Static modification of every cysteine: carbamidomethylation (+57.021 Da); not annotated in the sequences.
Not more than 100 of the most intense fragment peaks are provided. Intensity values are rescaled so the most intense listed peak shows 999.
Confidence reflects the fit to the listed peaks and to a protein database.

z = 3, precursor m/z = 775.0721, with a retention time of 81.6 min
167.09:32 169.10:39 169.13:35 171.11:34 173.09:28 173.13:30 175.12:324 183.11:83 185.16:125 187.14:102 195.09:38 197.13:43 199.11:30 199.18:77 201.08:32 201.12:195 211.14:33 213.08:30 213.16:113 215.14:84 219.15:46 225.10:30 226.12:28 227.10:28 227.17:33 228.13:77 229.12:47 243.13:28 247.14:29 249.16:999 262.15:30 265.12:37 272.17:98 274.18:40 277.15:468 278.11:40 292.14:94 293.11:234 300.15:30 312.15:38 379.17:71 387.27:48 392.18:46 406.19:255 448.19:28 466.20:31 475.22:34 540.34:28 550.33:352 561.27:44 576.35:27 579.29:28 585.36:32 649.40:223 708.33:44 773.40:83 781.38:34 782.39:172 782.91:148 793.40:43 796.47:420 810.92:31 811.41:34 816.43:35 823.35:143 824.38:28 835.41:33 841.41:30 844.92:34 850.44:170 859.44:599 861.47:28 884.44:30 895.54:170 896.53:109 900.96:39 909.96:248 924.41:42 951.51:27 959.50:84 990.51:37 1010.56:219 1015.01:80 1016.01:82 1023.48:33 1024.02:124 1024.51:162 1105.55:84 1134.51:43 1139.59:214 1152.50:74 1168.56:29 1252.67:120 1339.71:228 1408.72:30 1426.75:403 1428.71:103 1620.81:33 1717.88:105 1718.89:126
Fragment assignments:
- y1 +R, 175.12
- y2 +V, 274.18
- y3 +L, 387.27
- y4 +Y, 550.33
- y5 +V, 649.40
- y6 +F, 796.47
- y7 +V, 895.54
- y8 +D, 1010.56
- y9 +E, 1139.59
- y10 +L, 1252.67
- y11 +S, 1339.71
- y12 +S, 1426.75
- y13^2 +H, 782.39
- y14 +G, 1620.81
- y14^2, 810.92
- y15 +P, 1717.88
- y15^2, 859.44
- y16^2 +T, 909.96
- y17^2 +V, 959.50
- y18^2 +E, 1024.02
- y19^2 +Y, 1105.55
- b2 +IY, 277.15
- b3 +E, 406.19
- y12-H2O, 1408.72
- y13-H2O^2, 773.40
- y15-H2O^2, 850.44
- y16-H2O^2, 900.96
- y18-H2O^2, 1015.01
- a2, 249.16
- GH-CO internal, 167.09
- TP-CO internal, 171.11
- VT-CO internal, 173.13
- VT-H2O internal, 183.11
- LV-CO internal, 185.16
- GH internal, 195.09
- TP internal, 199.11
- VT internal, 201.12
- LV internal, 213.16
- LE-CO internal, 215.14
- VF-CO internal, 219.15
- HS internal, 225.10
- EV internal, 229.12
- LE internal, 243.13
- VF internal, 247.14
- YE-CO internal, 265.12
- PGH internal, 292.14
- YE internal, 293.11
- PGHS internal, 379.17
- YEV internal, 392.18
- PGHSS internal, 466.20
- y15 isotope, 1718.89
Match: IYEVTPGHSSLEDVFVYLVR (high, 99%)
Molecular formula: C108H163N25O32
Mass error: +2.1 ppm
Cleavages seen: 19 of 19
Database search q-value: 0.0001
Stretches of unproven order: none

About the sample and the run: Material from Moorella thermoacetica ATCC 39073 was analysed. The sample: strain: ATCC 39073; material: spores; treatment: sporulation at 55 °C; medium: meat liver agar; extract: total spore protein extract. Digestion of the proteins employed trypsin. Instrument: Exactive Plus; fragmentation: HCD.